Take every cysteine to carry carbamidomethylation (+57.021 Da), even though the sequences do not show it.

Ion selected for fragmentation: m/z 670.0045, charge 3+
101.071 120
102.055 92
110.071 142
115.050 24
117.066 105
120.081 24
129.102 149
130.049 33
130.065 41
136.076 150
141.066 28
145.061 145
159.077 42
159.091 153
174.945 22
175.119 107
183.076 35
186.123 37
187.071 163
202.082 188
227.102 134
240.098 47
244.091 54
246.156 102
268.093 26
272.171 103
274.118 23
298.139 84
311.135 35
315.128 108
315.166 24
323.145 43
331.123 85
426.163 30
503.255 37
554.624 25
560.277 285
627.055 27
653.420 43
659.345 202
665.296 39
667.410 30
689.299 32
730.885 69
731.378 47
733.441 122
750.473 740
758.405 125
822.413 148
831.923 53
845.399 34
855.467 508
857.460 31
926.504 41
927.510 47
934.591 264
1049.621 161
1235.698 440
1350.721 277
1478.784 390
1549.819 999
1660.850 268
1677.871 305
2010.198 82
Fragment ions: 1549.819: y13, 750.473: y6, 1235.698: y10, 1478.784: y12, 1677.871: y14, 1350.721: y11, 1660.850: y14-NH3, 934.591: y8, 202.082: b3, 187.071: int GE, 1049.621: y9, 159.091: immonium W, 145.061: b2, 733.441: y6-NH3, 101.071: immonium Q, 315.128: int GEQ, 175.119: y1, 117.066: a2, 272.171: y2, 102.055: immonium E, 331.123: b4, 730.885: y12-H2O++, 244.091: int QD, 731.378: y12-NH3++, 653.420: y5, 159.077: int GE-CO, 115.050: int GG
Peptide call: SGGEQAQDWDALPPKRPR 99%
Mods: none; Molecular formula: C86H134N28O28; Mass error: -0.3 ppm; Bonds covered: 13 of 17; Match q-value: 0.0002; Protein match: Ribosomal RNA small subunit methyltransferase NEP1 (EMG1, Q92979); Precursor neutral mass: 2006.992 Da; Order taken from the database: S1-G2, A11-L12, P14-R16

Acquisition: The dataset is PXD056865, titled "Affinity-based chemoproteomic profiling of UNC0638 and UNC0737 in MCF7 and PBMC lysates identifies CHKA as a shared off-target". The sample comes from Homo sapiens. Sample details: strain: MCF7; material: whole cell lysate; extract: affinity pull-down on immobilised UNC0965 (biotinylated UNC0638). The proteins were cleaved with trypsin. Note that the instrument was Q Exactive. Peaks come from MaxQuant's processed lists, in which most multiply charged fragments are given as 1+.